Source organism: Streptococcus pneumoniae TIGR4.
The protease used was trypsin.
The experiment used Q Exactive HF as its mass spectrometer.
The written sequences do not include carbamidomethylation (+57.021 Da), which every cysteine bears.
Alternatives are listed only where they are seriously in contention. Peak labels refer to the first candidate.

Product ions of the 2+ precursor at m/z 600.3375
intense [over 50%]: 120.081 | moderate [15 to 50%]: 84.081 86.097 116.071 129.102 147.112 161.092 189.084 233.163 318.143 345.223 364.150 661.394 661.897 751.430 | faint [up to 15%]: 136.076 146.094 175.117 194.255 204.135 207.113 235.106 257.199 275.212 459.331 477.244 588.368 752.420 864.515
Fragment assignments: 147.112 = y1 | 459.331 = y4 | 588.368 = y5 | 751.430 = y6 | 864.515 = y7 | 189.084 = b2 | 129.102 = y1-H2O | 318.143 = b3-H2O | 161.092 = a2 | 207.113 = internal-SF-CO | 235.106 = internal-SF | 364.150 = internal-YEA | 84.081 = imm K-NH3 | 86.097 = imm L/I | 120.081 = imm F | 136.076 = imm Y
Candidate peptides:
1) TSFLYEALKK, 0.99
Chemical formula: C57H90N12O16; Precursor mass error: +0.6 ppm; Intensity explained: 69%; Backbone bonds with an ion: 6 of 9; Source protein: Choline transporter (proWX, A0A0H2URM9); Measured neutral mass: 1198.660 Da; Order taken from the database: T1-S2, A7-K9